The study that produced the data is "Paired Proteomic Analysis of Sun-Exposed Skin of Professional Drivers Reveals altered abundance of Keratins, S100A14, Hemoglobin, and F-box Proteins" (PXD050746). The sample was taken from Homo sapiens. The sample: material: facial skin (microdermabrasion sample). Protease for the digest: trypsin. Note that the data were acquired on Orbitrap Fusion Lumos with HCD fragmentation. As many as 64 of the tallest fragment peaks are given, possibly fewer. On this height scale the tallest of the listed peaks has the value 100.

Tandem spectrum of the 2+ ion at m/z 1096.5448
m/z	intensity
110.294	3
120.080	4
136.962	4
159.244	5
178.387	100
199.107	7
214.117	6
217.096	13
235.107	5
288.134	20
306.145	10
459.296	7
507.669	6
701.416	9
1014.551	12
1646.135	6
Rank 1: FSAVDTDGNGTINAQELGAALK
Probability: 60%
Identified fragments:
120.080 → imm. F
217.096 → b2-H2O
235.107 → b2
288.134 → b3-H2O
306.145 → b3
459.296 → y5
701.416 → y7
1014.551 → y10